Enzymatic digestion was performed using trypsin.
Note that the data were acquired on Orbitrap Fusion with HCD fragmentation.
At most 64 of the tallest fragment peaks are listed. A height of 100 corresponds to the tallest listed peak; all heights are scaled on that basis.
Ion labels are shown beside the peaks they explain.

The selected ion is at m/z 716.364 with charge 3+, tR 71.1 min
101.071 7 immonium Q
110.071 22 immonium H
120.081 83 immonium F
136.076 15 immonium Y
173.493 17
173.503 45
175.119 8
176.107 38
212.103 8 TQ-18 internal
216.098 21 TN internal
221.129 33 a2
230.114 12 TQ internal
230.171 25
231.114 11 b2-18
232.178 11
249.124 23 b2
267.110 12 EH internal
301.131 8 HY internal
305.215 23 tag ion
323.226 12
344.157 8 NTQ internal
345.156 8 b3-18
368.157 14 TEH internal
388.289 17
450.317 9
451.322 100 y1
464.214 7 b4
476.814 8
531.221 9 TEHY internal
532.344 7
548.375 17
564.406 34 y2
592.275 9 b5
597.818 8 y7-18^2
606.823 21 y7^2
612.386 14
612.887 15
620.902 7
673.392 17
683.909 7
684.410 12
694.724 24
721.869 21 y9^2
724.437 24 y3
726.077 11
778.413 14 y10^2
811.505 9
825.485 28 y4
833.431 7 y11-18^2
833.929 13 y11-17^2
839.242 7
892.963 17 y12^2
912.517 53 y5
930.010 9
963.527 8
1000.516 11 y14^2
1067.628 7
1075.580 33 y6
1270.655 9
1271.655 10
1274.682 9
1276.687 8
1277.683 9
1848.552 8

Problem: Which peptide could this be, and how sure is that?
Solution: FTNTQITEHYSTC[Carbamidomethyl]IK[TMTpro], near certain